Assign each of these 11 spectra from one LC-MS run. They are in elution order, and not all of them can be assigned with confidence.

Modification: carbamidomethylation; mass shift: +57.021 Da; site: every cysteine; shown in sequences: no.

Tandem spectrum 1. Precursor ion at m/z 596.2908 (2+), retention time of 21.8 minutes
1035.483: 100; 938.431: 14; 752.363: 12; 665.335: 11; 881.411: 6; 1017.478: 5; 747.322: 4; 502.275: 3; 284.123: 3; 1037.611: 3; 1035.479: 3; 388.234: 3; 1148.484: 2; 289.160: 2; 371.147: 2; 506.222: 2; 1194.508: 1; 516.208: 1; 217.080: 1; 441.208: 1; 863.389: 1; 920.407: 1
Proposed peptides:
- GVPGESYNVGGR: confident, 99%
Molecular formula: C50H78N16O18
Bonds covered: 9 of 11
Explained peaks: 1035.483 = y10; 938.431 = y9; 752.363 = y7; 665.335 = y6; 881.411 = y8; 1017.478 = b11; 502.275 = y5; 284.123 = int(PGE); 388.234 = y4; 289.160 = y3; 217.080 = int(ES); 441.208 = y8++; 863.389 = y8-H2O; 920.407 = y9-H2O

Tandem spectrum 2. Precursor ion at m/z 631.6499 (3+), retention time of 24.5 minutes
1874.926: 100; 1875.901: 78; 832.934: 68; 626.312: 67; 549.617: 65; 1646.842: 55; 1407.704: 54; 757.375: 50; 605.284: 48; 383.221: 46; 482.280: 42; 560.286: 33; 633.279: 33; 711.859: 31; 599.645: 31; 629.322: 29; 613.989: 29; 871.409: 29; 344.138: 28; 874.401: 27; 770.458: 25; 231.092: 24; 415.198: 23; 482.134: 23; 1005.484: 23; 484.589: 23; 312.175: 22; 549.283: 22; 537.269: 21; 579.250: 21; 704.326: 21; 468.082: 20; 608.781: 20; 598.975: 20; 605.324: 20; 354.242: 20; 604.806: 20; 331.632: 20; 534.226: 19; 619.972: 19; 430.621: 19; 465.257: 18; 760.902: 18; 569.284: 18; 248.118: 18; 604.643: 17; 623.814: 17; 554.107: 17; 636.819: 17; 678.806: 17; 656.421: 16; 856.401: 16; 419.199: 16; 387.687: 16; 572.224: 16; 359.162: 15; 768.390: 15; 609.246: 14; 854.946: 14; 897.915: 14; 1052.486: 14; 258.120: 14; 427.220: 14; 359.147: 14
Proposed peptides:
- QGADLHVSTINQM(ox)VAHR: fairly confident, 90%
Molecular formula: C78H129N27O26S
Bonds covered: 6 of 16
Explained peaks: 757.375 = y6; 383.221 = y3; 482.280 = y4; 560.286 = b11-NH3++; 629.322 = y5; 871.409 = y7; 1005.484 = b10-NH3; 312.175 = y2; 704.326 = b7-NH3; 465.257 = y4-NH3; 623.814 = b12-H2O++

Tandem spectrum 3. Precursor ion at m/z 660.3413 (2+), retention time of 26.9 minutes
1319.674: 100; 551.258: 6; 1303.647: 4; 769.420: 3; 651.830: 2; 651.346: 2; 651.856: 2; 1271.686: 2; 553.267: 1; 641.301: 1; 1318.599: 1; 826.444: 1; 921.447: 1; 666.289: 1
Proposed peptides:
- RLEAALDGMTSR: fairly confident, 90%
Molecular formula: C53H94N18O19S
Bonds covered: 4 of 11
Explained peaks: 1319.674 = parent; 551.258 = y5; 769.420 = b7; 651.830 = parent-NH3++; 826.444 = b8; 921.447 = y9; 666.289 = y6

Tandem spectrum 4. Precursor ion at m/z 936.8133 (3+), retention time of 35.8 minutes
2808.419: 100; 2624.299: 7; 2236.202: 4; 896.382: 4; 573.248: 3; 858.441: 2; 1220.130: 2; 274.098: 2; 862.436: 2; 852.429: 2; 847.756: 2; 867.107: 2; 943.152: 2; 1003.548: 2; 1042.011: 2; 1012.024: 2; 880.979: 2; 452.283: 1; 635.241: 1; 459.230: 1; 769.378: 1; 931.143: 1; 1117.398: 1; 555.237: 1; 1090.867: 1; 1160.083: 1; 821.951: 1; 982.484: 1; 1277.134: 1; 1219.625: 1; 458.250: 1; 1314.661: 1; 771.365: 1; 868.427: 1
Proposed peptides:
- ALADSDPVNFHPLKNDATTAVSQAGLR: tentative, 60%
Explained peaks: 2808.419 = parent; 2624.299 = y25; 2236.202 = y21; 573.248 = b6; 1220.130 = y23++ isotope; 1003.548 = y10; 1012.024 = y19-NH3++; 880.979 = y17-H2O++; 769.378 = b8; 931.143 = parent-NH3+++; 555.237 = b6-H2O; 1277.134 = y24++; 1219.625 = y23++

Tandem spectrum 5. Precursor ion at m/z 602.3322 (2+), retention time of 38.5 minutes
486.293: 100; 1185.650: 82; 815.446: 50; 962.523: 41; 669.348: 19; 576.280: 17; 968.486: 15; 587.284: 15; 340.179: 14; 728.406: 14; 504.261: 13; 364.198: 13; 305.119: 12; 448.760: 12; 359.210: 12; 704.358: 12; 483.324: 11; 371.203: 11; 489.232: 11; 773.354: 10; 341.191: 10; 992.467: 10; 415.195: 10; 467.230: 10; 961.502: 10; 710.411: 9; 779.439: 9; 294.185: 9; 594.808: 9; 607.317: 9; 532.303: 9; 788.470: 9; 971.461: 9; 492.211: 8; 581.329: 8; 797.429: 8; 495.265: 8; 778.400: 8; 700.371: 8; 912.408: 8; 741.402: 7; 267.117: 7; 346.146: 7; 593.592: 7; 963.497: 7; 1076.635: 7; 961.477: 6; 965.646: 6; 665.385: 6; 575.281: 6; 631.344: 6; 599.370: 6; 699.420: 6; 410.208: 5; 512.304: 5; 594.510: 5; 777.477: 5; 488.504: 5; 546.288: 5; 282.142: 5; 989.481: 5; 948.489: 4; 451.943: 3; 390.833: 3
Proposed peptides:
- QLFSEIPLEK: confident, 99%
Molecular formula: C56H90N12O17
Bonds covered: 5 of 9
Explained peaks: 486.293 = y4; 815.446 = b7; 962.523 = y8; 587.284 = b5-H2O; 728.406 = y6; 371.203 = b3-H2O; 710.411 = y6-H2O; 797.429 = b7-H2O; 700.371 = b6-H2O; 599.370 = y5

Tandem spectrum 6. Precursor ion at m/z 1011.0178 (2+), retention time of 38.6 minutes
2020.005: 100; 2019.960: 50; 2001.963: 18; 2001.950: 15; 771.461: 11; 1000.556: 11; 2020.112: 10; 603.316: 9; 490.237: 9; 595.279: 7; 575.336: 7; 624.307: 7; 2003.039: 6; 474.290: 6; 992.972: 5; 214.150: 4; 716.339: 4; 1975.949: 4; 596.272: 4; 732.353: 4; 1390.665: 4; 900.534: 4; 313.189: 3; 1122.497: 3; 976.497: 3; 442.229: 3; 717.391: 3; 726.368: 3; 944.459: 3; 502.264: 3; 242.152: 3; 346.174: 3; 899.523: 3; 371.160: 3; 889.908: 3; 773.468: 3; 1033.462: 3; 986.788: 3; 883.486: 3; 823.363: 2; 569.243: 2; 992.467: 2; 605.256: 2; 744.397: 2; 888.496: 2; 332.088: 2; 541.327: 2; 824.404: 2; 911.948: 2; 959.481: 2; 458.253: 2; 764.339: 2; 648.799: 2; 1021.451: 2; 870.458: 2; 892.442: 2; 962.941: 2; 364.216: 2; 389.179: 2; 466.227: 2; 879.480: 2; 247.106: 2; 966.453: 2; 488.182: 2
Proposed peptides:
- VTGDMTIM(ox)GVTQPVTLDVK: fairly confident, 90%
Molecular formula: C86H149N21O30S2
Bonds covered: 6 of 18
Explained peaks: 771.461 = y7; 1000.556 = y9; 575.336 = y5; 474.290 = y4; 1122.497 = b11; 899.523 = y8; 605.256 = b6; 541.327 = y10-H2O++; 1021.451 = b10

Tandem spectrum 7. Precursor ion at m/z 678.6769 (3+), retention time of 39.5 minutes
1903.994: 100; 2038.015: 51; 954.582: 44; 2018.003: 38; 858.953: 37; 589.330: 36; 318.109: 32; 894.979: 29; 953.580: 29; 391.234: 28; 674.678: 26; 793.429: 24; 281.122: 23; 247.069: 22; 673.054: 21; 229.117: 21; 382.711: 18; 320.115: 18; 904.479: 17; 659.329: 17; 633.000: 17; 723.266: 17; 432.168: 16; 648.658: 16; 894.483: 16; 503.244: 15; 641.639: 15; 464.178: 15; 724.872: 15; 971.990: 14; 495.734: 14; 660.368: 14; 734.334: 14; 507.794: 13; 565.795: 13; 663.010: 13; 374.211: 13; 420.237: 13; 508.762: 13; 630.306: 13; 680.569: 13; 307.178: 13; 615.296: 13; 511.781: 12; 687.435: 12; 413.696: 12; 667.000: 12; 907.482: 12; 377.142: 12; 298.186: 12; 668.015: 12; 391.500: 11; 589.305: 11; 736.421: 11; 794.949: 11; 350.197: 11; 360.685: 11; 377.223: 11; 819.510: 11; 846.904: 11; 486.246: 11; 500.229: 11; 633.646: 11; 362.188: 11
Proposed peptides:
- MDAMNDFGAKPAVVPVPFK: fairly confident, 90%
Molecular formula: C93H144N22O25S2
Bonds covered: 6 of 18
Explained peaks: 858.953 = y16++; 318.109 = b3; 894.979 = y17++ isotope; 953.580 = y9; 391.234 = y3; 793.429 = y15++; 894.483 = y17++; 374.211 = y3-NH3; 736.421 = y14++

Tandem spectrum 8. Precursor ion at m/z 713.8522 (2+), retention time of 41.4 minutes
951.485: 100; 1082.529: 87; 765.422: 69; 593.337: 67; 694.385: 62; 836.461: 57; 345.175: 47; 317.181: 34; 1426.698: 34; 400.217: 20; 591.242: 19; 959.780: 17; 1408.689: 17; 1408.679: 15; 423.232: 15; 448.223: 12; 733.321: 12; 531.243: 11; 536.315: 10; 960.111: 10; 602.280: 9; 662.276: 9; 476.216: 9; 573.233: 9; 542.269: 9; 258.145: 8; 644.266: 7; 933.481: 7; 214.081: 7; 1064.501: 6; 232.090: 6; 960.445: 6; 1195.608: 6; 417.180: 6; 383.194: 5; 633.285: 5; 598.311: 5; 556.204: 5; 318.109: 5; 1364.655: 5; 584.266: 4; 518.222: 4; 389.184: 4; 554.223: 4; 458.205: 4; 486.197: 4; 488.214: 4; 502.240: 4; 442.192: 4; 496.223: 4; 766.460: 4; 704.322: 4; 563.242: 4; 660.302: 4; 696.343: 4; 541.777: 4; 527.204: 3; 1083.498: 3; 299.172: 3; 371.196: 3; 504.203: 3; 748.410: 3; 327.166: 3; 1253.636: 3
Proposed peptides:
- SSGLMDAATGLFTR: confident, 99%
Molecular formula: C60H99N17O21S
Bonds covered: 9 of 13
Explained peaks: 951.485 = y9; 1082.529 = y10; 765.422 = y7; 593.337 = y5; 694.385 = y6; 836.461 = y8; 345.175 = b4; 317.181 = a4; 1426.698 = parent; 591.242 = b6; 423.232 = y3; 448.223 = a5; 733.321 = b8; 536.315 = y4; 662.276 = b7; 476.216 = b5; 573.233 = b6-H2O; 258.145 = int(SGL); 644.266 = b7-H2O; 933.481 = y9-H2O; 214.081 = b3-H2O; 1064.501 = y10-H2O; 232.090 = b3; 1195.608 = y11; 417.180 = int(GLMD); 598.311 = y11++; 318.109 = int(MDA); 389.184 = int(SGLM); 458.205 = b5-H2O; 327.166 = b4-H2O

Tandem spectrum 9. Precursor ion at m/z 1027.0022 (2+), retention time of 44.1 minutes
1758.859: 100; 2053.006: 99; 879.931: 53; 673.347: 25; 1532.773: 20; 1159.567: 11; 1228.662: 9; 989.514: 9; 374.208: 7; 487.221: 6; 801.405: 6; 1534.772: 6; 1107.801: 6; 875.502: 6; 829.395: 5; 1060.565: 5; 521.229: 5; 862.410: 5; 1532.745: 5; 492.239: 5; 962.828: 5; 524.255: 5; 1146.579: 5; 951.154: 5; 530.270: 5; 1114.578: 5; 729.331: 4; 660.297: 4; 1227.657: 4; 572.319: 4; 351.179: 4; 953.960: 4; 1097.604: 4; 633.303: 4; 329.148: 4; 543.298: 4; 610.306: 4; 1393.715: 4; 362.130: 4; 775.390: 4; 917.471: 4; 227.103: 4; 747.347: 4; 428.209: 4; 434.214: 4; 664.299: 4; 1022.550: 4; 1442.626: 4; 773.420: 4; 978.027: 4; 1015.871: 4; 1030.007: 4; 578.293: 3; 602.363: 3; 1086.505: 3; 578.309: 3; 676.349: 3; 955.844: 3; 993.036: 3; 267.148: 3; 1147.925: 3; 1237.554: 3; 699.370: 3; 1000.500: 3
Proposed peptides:
- FFPEPYICVVQPAAAMGR: fairly confident, 90%
Molecular formula: C95H141N23O24S2
Bonds covered: 6 of 17
Explained peaks: 1758.859 = y16; 2053.006 = parent; 879.931 = y16++; 673.347 = y7; 1532.773 = y14; 1159.567 = y11; 374.208 = int(PYI); 801.405 = y8; 521.229 = b4; 633.303 = int(PYICV); 227.103 = int(PE); 434.214 = y4; 267.148 = a2

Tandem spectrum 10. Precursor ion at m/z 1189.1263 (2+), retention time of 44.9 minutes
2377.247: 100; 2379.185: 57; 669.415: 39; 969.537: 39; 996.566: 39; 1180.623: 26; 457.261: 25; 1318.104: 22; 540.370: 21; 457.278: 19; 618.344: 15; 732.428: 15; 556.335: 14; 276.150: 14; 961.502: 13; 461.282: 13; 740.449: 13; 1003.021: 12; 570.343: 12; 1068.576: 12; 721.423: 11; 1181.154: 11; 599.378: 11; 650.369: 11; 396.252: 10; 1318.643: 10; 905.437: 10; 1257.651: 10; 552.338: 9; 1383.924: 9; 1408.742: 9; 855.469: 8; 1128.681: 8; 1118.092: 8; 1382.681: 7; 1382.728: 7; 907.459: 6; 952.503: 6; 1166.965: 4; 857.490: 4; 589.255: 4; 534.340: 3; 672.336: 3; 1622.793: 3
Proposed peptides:
- EILTLVADNPEDAPPALSALAEK: fairly confident, 90%
Molecular formula: C105H173N25O37
Bonds covered: 9 of 22
Explained peaks: 2377.247 = parent; 669.415 = b6; 969.537 = b9; 996.566 = y10; 1180.623 = parent-NH3++; 457.261 = b4; 618.344 = y6; 276.150 = y2; 740.449 = b7; 1003.021 = y20-NH3++; 570.343 = b5; 552.338 = b5-H2O; 1408.742 = y14; 855.469 = b8; 952.503 = b9-NH3

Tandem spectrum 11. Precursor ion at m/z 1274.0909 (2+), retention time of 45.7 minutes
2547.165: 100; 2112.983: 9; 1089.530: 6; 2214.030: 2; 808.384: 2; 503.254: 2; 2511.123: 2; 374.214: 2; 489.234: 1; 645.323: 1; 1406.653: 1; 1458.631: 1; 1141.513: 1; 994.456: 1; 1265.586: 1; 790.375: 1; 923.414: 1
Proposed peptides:
- EGFTPLYDAFDTTPFNDIEGAAR: fairly confident, 90%
Molecular formula: C115H163N27O39
Bonds covered: 10 of 22
Explained peaks: 2547.165 = parent; 2112.983 = y19; 1089.530 = y10; 2214.030 = y20; 808.384 = b7; 503.254 = y5; 374.214 = y4; 489.234 = int(PLYD); 645.323 = b6; 1406.653 = y13; 1458.631 = b13; 1141.513 = b10; 994.456 = b9; 790.375 = b7-H2O; 923.414 = b8

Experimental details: In terms of species, the sample is from Caulobacter vibrioides NA1000. Experimental condition: strain: NA1000; material: whole cells. The peptides come from proteins digested with trypsin. Instrument for these spectra: timsTOF Pro.